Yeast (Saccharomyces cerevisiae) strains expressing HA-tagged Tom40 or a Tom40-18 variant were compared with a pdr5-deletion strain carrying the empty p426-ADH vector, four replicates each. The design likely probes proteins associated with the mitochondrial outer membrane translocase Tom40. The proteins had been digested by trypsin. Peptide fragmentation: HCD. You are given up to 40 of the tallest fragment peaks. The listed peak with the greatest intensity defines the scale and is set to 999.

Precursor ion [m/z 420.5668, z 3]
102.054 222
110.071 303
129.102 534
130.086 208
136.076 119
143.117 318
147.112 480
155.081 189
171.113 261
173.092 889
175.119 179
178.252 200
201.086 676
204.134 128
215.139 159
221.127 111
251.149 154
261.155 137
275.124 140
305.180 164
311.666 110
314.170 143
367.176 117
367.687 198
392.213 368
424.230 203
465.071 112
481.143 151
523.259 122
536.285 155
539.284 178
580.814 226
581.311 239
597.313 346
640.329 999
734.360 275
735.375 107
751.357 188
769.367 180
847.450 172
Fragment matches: 147.112 is y1 +K, 261.155 is y2 +N, 597.313 is y5 +HQA, 734.360 is y6 +H, 367.687 is y6^2, 847.450 is y7 +L, 424.230 is y7^2, 580.814 is y10^2 +AEI, 171.113 is b2 +VA, 129.102 is y1-18, 130.086 is y1-17, 536.285 is y9-18^2, 143.117 is a2, 314.170 is internal AEI, 102.054 is imm E, 110.071 is imm H, 581.311 is y10^2 iso1
Interpretation: VAEILHHQANK (almost certain, 99%)
Elemental formula: C55H90N18O16; Monoisotopic mass: 1258.6782 Da; Cleavages seen: 7 of 10; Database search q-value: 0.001
Likely also present: AETFSGTK (2+, m/z 420.71): 201.086 is b2, 305.180 is y3, 392.213 is y4, 539.284 is y5, 640.329 is y6, 769.367 is y7